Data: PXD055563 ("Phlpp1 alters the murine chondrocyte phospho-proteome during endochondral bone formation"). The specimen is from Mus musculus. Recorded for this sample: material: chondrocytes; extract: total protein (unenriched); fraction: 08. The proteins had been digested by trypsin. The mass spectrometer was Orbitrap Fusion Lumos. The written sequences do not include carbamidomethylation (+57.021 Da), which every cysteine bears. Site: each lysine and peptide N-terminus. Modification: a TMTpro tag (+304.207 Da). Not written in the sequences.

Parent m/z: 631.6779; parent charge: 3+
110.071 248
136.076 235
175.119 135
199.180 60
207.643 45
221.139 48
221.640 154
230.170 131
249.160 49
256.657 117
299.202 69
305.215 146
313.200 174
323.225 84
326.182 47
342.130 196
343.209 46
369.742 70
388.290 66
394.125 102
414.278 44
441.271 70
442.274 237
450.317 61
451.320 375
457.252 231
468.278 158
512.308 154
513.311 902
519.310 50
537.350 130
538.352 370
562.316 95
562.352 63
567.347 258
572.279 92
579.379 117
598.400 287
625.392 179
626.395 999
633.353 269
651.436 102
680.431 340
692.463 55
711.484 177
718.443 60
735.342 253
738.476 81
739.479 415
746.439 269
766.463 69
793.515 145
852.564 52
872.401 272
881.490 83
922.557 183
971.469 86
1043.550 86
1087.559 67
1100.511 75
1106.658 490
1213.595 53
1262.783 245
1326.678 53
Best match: YVLLEVHYDNPAR (confidence 99%)
Molecular formula: C81[13C]7H134N20[15N]2O24; Bond coverage: 11 of 12; Protein match: DBH-like monooxygenase protein 1 (Moxd1, Q9CXI3); Location: 301-313; Species: Mus musculus; Precursor neutral mass: 1892.012 Da; Residues the ladder does not order: P11-A12
Matched peaks: 680.431 [b3], 872.401 [y7], 567.347 [b2], 735.342 [y6], 110.071 [immonium H], 136.076 [immonium Y], 457.252 [y4], 922.557 [b5], 468.278 [b1], 305.215 [whole tag], 793.515 [b4], 175.119 [y1], 572.279 [y5], 971.469 [y8], 1100.511 [y9], 1213.595 [y10], 1326.678 [y11], 326.182 [y3-NH3], 343.209 [y3]
Probable co-eluting peptide: QEAIPEDIIQK, 3+, precursor 631.37. Ions: 451.320 [y1], 562.316 [b2], 579.379 [y2], 633.353 [b3], 692.463 [y3], 746.439 [b4], 1087.559 [b7]